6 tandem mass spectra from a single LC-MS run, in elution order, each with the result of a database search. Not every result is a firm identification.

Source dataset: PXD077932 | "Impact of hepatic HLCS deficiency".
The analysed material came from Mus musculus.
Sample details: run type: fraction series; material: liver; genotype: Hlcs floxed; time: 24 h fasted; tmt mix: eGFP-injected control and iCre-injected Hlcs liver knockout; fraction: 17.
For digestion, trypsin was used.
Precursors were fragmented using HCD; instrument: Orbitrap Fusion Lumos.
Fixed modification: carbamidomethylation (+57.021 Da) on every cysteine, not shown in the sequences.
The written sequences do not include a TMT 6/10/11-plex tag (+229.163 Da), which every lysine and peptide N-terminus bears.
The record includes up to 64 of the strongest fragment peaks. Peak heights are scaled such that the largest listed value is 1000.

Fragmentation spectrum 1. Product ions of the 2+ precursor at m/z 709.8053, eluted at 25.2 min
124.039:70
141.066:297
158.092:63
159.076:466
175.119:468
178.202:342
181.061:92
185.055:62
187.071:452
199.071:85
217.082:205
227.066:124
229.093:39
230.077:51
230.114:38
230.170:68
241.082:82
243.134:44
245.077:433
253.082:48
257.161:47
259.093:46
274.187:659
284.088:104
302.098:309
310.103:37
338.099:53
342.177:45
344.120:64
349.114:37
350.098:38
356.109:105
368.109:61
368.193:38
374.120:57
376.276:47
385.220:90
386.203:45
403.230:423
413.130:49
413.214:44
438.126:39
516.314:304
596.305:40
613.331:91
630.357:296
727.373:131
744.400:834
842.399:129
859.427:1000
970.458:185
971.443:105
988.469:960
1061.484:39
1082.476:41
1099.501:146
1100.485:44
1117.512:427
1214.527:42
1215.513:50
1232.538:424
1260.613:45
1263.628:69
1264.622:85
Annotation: none
First choice: no peptide assigned

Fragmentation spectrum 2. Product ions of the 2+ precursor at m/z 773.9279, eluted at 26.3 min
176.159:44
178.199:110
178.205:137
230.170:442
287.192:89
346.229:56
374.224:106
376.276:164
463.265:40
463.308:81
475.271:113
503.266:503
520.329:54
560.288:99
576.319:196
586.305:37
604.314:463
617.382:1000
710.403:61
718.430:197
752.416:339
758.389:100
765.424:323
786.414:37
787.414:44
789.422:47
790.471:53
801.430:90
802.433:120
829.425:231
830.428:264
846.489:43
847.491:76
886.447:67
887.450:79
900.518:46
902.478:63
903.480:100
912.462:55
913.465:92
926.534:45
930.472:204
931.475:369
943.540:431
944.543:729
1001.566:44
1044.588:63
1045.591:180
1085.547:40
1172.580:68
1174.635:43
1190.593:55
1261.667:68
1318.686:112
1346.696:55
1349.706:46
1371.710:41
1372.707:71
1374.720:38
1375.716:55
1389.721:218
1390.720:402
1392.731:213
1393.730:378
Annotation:
m/z 376.276: y1
m/z 463.308: y2
m/z 520.329: y3
m/z 617.382: y4
m/z 718.430: y5
m/z 846.489: y7
m/z 943.540: y8
m/z 1044.588: y9
m/z 287.192: b1
m/z 374.224: b2
m/z 503.266: b3
m/z 604.314: b4
m/z 758.389: b6
m/z 829.425: b7
m/z 930.472: b8
m/z 463.265: y8-H2O++
m/z 586.305: b4-H2O
m/z 912.462: b8-H2O
m/z 346.229: a2
m/z 475.271: a3
m/z 576.319: a4
m/z 801.430: a7
m/z 902.478: a8
m/z 230.170: intact tag
First choice: GSETPGATPGSK (0.99)
Modifications: only the fixed ones
Calculated mass: 1545.8404 Da

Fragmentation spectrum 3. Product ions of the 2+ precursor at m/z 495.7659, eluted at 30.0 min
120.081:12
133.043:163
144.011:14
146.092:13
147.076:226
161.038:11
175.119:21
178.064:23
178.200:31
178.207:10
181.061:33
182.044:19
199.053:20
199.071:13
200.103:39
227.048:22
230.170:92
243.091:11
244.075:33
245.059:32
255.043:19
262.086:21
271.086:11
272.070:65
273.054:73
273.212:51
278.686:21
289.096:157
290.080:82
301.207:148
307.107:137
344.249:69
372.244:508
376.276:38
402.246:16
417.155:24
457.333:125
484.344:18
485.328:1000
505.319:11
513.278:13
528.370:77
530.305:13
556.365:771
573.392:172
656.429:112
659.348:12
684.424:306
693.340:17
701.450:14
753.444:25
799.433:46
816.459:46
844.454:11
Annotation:
m/z 147.076: y1
m/z 307.107: y2
m/z 301.207: b1
m/z 372.244: b2
m/z 485.328: b3
m/z 556.365: b4
m/z 684.424: b5
m/z 844.454: b6
m/z 289.096: y2-H2O
m/z 290.080: y2-NH3
m/z 417.155: y3-H2O
m/z 273.212: a1
m/z 344.249: a2
m/z 457.333: a3
m/z 528.370: a4
m/z 656.429: a5
m/z 816.459: a6
m/z 200.103: int(AQ)
m/z 133.043: immonium C(cam)
m/z 230.170: intact tag
First choice: AALAQCQ (0.99)
Modifications: only the fixed ones
Calculated mass: 989.5167 Da

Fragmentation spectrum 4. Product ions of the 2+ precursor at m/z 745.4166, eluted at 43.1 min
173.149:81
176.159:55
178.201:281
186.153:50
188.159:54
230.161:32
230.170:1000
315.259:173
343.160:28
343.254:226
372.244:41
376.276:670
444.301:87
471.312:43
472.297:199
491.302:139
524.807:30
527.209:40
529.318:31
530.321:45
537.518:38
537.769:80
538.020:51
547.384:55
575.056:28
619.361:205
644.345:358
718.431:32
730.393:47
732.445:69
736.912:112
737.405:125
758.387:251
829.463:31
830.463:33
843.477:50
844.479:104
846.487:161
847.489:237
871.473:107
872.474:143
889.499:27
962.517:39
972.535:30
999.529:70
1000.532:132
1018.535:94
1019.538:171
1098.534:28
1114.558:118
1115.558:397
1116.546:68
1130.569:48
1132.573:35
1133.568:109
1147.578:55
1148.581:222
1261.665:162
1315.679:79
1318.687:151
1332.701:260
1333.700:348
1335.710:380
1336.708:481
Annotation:
m/z 376.276: y1
m/z 491.302: y2
m/z 619.361: y3
m/z 732.445: y4
m/z 846.487: y5
m/z 1018.535: y7
m/z 1147.578: y8
m/z 343.254: b1
m/z 472.297: b2
m/z 529.318: b3
m/z 644.345: b4
m/z 758.387: b5
m/z 871.473: b6
m/z 999.529: b7
m/z 1114.558: b8
m/z 829.463: y5-NH3
m/z 1000.532: y7-H2O
m/z 315.259: a1
m/z 444.301: a2
m/z 730.393: a5
m/z 843.477: a6
m/z 343.160: int(DNI)
m/z 230.170: intact tag
First choice: LEGDNIQDK (0.99)
Modifications: only the fixed ones
Calculated mass: 1488.8190 Da

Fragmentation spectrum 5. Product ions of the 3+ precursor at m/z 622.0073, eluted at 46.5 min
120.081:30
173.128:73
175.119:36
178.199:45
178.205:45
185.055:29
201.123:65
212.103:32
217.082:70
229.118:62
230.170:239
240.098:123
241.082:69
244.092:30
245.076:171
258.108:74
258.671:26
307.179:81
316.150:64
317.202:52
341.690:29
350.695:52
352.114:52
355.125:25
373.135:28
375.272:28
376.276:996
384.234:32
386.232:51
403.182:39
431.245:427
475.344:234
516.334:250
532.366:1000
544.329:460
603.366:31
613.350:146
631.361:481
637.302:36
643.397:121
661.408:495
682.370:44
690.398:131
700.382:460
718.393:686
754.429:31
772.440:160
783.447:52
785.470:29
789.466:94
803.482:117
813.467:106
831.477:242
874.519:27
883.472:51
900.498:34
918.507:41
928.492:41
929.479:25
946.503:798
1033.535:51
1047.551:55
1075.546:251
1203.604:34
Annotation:
m/z 376.276: y1
m/z 475.344: y2
m/z 532.366: y3
m/z 661.408: y4
m/z 789.466: y5
m/z 918.507: y6
m/z 1033.535: y7
m/z 317.202: b1
m/z 431.245: b2
m/z 544.329: b3
m/z 631.361: b4
m/z 718.393: b5
m/z 831.477: b6
m/z 946.503: b7
m/z 1075.546: b8
m/z 1203.604: b9
m/z 643.397: y4-H2O
m/z 772.440: y5-NH3
m/z 386.232: y5-H2O++
m/z 900.498: y6-H2O
m/z 613.350: b4-H2O
m/z 700.382: b5-H2O
m/z 813.467: b6-H2O
m/z 928.492: b7-H2O
m/z 929.479: b7-NH3
m/z 516.334: a3
m/z 603.366: a4
m/z 690.398: a5
m/z 803.482: a6
m/z 1047.551: a8
m/z 173.128: int(IS-CO)
m/z 201.123: int(IS)
m/z 217.082: int(DE-CO)
m/z 229.118: int(LD)
m/z 240.098: int(EQ-H2O)
m/z 245.076: int(DE)
m/z 258.108: int(EQ)
m/z 316.150: int(SLD)
m/z 355.125: int(DEQ-H2O)
m/z 373.135: int(DEQ)
m/z 403.182: int(SSLD)
m/z 230.170: intact tag
First choice: SNISSLDEQEGVK (0.99)
Modifications: only the fixed ones
Calculated mass: 1862.9991 Da

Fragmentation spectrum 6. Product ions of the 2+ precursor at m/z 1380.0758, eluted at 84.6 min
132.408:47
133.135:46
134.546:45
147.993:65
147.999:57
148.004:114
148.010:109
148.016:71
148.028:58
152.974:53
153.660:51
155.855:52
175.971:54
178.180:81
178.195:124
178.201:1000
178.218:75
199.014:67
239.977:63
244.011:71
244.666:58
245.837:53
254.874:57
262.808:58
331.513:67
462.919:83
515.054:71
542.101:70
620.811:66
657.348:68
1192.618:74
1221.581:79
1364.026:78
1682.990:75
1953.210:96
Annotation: none
First choice: none found